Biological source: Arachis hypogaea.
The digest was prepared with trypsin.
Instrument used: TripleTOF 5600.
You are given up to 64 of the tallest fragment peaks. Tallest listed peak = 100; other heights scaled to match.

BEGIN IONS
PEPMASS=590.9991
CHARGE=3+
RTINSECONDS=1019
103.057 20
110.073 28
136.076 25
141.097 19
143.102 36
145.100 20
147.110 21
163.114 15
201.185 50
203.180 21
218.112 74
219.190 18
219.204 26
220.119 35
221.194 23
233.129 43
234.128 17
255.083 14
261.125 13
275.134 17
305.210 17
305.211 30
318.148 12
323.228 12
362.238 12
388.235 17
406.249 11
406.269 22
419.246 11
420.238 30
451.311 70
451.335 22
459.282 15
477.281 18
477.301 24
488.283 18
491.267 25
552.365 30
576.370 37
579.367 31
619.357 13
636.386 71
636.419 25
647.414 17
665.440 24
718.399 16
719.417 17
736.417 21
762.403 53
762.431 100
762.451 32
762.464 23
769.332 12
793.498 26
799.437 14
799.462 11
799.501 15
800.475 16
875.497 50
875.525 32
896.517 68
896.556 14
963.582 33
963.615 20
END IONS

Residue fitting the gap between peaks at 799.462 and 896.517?
Observed 97.055, residue mass 97.053, matched to proline (P).

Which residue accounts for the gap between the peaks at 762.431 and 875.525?
The gap comes to 113.094. The residue that fits is leucine or isoleucine (L/I), residue mass 113.084.

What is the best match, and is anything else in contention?
1. [+304.2054]-TAVADIPYGGAK[+304.2054] (secure)

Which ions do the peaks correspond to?
136.076 Y immonium; 305.211 whole tag; 318.148 internal PYG; 406.269 b1; 451.311 y1; 459.282 b2-18; 477.301 b2; 576.370 b3; 579.367 y3; 619.357 y4-17; 636.386 y4; 647.414 b4; 762.431 b5; 799.462 y5; 875.525 b6; 896.517 y6

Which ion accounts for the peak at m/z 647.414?
mz=647.414; ion=b4; description=the first 4 residues (TAVA), charge 1+

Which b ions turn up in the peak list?
b1, b2, b3, b4, b5 and b6.

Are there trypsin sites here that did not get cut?
None present.